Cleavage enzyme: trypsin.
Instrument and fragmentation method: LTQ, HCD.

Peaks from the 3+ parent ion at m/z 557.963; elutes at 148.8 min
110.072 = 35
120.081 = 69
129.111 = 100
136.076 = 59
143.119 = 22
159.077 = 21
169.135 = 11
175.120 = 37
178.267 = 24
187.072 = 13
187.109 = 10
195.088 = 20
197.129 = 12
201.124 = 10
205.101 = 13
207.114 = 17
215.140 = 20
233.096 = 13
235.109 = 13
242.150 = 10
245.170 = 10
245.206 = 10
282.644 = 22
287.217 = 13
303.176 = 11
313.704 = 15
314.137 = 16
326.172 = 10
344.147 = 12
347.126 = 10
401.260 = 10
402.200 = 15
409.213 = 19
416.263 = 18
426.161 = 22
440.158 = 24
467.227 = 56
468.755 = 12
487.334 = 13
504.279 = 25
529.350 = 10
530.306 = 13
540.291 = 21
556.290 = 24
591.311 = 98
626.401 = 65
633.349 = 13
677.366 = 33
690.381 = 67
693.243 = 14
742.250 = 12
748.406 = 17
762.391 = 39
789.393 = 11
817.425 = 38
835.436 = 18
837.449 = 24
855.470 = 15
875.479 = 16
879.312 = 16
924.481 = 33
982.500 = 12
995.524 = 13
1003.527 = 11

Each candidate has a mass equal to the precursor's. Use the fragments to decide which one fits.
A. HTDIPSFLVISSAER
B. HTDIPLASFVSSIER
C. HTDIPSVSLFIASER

B. Matched b and y ions: 3 for A, 13 for B and 3 for C.

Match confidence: 0.99
Fragment ions: {"591.311": "y5", "120.081": "imm. F", "690.381": "y6", "467.227": "b4", "817.425": "b8-H2O", "175.120": "y1", "110.072": "imm. H", "924.481": "y8", "677.366": "b6", "504.279": "y4", "837.449": "y7", "282.644": "b5++", "159.077": "int AS", "409.213": "b8-H2O++", "835.436": "b8", "207.114": "int SF-CO", "748.406": "b7", "235.109": "int SF", "995.524": "y9", "982.500": "b9", "187.109": "int VS", "326.172": "int DIP", "201.124": "int SI"}